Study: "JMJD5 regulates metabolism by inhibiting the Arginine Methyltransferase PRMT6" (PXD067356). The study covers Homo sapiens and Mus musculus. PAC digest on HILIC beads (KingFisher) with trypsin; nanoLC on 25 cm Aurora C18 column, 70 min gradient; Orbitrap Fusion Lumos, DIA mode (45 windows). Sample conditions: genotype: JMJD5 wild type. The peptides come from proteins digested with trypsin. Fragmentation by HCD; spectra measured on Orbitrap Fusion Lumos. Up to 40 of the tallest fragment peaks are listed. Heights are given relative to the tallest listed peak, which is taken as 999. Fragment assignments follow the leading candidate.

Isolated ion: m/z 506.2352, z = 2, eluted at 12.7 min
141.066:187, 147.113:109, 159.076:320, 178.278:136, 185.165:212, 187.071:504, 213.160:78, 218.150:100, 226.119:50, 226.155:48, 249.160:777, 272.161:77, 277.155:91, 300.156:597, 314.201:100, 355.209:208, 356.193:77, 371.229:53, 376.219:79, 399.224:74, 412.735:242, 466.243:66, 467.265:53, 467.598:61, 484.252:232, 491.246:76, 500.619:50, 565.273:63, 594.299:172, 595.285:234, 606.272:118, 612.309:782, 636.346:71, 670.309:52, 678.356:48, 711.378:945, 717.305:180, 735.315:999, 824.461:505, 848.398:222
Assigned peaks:
m/z 147.113: y1
m/z 376.219: y3
m/z 491.246: y4
m/z 606.272: y5
m/z 735.315: y6
m/z 848.398: y7
m/z 277.155: b2
m/z 717.305: y6-H2O
m/z 249.160: a2
Call: YIEDDTQK (0.99)
Mods: none | Calculated monoisotopic mass: 1010.4557 Da | Mass error: +0.2 ppm | Intensity explained: 29% | Backbone bonds with an ion: 6 of 7 | Neutral mass: 1010.456 Da
Likely interfering peptide: GELVQEHAK, charge 2, m/z 505.77; its peaks: b2 187.071, y2 218.150, b3 300.156, y3 355.209, b4 399.224, y4 484.252, y5 612.309, y6 711.378, y7 824.461